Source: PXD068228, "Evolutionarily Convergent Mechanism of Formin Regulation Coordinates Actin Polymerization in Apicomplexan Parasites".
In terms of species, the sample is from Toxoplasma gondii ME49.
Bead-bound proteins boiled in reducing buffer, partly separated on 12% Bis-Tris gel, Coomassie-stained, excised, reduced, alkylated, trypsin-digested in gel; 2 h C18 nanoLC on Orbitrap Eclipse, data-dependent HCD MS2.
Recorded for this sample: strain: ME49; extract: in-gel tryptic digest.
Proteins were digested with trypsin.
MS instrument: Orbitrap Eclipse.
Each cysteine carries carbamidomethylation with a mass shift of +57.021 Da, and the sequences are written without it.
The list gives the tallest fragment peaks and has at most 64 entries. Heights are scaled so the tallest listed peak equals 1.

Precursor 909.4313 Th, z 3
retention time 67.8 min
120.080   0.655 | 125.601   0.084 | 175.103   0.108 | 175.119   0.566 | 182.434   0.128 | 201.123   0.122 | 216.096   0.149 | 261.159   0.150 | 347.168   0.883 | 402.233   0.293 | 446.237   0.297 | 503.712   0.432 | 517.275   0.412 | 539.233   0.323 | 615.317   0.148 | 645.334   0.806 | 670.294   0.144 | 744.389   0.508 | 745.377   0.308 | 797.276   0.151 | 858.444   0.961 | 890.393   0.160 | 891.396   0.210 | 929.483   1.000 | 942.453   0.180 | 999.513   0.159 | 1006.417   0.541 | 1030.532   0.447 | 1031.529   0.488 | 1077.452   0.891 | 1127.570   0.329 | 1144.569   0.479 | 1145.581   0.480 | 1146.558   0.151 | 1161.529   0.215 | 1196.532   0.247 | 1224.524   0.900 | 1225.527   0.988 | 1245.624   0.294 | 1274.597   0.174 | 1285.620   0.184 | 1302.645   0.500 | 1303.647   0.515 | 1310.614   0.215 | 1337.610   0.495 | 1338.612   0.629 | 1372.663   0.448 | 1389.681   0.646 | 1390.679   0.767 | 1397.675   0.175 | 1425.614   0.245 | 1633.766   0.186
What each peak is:
  929.48 y9
  1225.53 b10+i
  858.44 y8
  1224.52 b10
  1077.45 b9
  347.17 y3
  645.33 y6
  1390.68 y14+i
  120.08 immonium F
  1389.68 y14
  1338.61 b11+i
  175.12 y1
  1006.42 b8
  1303.65 y13+i
  1302.65 y13
  1337.61 b11
  1031.53 y10+i
  1145.58 y11+i
  1144.57 y11
  1030.53 y10
  503.71 b8(2+)
  517.28 y5
  539.23 b9(2+)
  446.24 y4
  1245.62 y12
  1196.53 a10
  891.40 b7
  1285.62 y13-17
  890.39 b16-18(2+)
  261.16 int FL
  216.10 int TN
  615.32 b5
  201.12 int LS
Shortlist:
#1 TDRLEEM(+15.99)DAFLSGTNTANVQAVGDR, probability 99%
Mods: oxidation on M7 | Explained intensity: 80% | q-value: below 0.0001 | Protein: Clathrin heavy chain (TGME49_290950, S8G8J0) | Location: 1219-1243 | Stretches of unproven order: T1-E5, E6-M7, N18-V19, G23-D24